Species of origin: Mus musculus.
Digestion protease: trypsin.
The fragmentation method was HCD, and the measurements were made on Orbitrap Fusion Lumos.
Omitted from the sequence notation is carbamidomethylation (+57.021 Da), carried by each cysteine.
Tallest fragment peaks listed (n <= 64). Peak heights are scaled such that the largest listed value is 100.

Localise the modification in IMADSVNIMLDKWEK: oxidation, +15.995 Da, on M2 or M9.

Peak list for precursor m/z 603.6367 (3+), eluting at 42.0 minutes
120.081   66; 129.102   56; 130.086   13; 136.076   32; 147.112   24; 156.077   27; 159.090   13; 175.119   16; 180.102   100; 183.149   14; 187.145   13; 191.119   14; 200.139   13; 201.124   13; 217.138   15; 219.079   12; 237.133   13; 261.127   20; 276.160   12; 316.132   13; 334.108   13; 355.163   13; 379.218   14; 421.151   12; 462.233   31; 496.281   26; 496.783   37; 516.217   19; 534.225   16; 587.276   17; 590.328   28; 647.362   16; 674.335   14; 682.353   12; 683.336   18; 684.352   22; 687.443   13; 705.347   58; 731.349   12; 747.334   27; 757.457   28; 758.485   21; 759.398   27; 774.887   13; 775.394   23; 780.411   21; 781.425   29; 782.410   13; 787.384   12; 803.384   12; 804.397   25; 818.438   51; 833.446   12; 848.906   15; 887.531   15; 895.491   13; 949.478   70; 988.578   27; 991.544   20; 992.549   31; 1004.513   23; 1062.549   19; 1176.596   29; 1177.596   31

It is on M2, making the peptide IM(+15.99)ADSVNIMLDKWEK. Judged by b7 at 747.334, y7 at 949.478 and y9 at 1176.596, the fit is to M2 and not to M9.

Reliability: almost certain, 99%
Fragment ions: y7 at 949.478, y5 at 705.347, y1-H2O at 129.102, y6 at 818.438, y9 isotope at 1177.596, y3 at 462.233, y9 at 1176.596, y4 at 590.328, b7 at 747.334, y1 at 147.112, y13 2+ isotope at 775.394, b2 at 261.127, b5-H2O at 516.217, y8 at 1062.549, b7-CH4SO at 683.336, b5 at 534.225, b12 2+ at 674.335, y1-NH3 at 130.086, internal M(+15.99)AD at 334.108, imm(W) at 159.090, y13 2+ at 774.887